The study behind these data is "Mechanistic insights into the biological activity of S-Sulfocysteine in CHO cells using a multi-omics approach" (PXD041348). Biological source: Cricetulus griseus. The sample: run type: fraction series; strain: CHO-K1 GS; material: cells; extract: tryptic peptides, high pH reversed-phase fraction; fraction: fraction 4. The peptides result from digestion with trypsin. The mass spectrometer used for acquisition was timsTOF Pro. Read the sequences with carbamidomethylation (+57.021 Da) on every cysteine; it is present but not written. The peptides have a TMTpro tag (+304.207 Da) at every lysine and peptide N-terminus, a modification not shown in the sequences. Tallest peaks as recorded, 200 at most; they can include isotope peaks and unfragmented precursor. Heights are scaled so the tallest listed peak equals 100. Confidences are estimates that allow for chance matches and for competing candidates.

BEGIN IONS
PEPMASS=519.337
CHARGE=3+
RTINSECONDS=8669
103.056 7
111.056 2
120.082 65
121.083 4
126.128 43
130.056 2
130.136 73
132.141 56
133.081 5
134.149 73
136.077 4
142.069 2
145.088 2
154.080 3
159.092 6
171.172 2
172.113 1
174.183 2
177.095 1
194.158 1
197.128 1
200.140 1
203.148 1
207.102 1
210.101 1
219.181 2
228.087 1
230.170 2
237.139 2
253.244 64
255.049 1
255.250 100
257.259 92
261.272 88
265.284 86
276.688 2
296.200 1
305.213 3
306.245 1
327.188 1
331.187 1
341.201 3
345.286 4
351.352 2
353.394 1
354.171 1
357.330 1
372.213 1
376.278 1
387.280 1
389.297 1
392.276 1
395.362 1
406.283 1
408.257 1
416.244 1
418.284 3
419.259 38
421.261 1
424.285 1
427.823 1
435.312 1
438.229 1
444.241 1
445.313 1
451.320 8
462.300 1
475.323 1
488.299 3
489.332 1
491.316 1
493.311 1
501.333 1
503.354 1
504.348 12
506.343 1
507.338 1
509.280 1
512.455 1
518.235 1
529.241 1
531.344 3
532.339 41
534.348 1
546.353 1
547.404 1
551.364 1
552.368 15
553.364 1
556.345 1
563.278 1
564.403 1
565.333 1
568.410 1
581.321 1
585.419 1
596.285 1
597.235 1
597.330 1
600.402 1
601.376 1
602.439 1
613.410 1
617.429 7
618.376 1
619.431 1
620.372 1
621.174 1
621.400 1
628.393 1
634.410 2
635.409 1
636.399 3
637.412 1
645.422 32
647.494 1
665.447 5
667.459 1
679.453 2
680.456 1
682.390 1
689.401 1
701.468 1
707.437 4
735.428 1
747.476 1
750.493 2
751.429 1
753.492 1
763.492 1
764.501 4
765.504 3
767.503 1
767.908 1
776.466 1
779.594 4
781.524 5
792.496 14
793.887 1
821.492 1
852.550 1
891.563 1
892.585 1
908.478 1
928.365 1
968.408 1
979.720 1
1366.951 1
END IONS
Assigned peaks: 120.082 (F immonium) | 126.128 (tag reporter) | 130.136 (tag reporter) | 132.141 (tag reporter) | 134.149 (tag reporter) | 276.688 (y2++) | 305.213 (intact tag) | 419.259 (b1) | 451.320 (y1) | 504.348 (a2) | 532.339 (b2) | 534.348 (y2-H2O) | 552.368 (y2) | 617.429 (a3) | 628.393 (b3-NH3) | 645.422 (b3) | 665.447 (y3) | 764.501 (a4) | 765.504 (a4 isotope) | 792.496 (b4) | 891.563 (b5)
Likeliest peptide: NILFVITK (prob. 0.99)
Elemental formula: C62[13C]14H128N12[15N]4O17
Monoisotopic mass: 1554.9994 Da
Share of listed intensity explained: 46%
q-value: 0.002
Measured neutral mass: 1554.989 Da
Order taken from the database: none